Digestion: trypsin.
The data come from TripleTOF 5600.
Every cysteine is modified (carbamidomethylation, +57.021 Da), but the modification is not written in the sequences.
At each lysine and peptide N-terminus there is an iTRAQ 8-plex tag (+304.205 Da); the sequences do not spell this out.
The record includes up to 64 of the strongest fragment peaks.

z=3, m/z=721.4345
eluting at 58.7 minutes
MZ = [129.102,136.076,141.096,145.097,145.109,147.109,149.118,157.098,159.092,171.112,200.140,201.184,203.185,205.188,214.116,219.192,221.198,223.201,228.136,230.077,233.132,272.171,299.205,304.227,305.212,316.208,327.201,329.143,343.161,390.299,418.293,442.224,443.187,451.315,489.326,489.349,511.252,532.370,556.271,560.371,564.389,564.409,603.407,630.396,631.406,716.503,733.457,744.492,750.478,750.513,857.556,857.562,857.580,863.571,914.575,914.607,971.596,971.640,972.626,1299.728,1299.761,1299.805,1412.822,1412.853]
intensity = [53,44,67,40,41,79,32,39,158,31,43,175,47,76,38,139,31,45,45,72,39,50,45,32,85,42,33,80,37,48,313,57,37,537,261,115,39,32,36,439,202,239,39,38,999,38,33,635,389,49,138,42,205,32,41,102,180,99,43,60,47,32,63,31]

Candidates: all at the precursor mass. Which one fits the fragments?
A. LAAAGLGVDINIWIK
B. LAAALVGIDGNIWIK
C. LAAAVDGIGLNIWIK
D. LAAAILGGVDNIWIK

Answer: D (LAAAILGGVDNIWIK).

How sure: confident
Fragment matches: 631.406 (b4) | 744.492 (b5) | 451.315 (y1) | 560.371 (b3) | 750.478 (y3) | 418.293 (b1) | 489.326 (b2) | 564.409 (y2) | 857.580 (b6) | 159.092 (Imm-W) | 914.607 (b7) | 305.212 (cleaved tag) | 230.077 (internal DN) | 129.102 (internal GV-CO) | 390.299 (a1) | 1299.761 (b11) | 228.136 (internal NI) | 200.140 (internal NI-CO) | 157.098 (internal GV) | 343.161 (internal DNI) | 327.201 (internal AAAI) | 733.457 (y3-NH3) | 863.571 (y4) | 532.370 (a3) | 171.112 (internal LG) | 1412.853 (b12)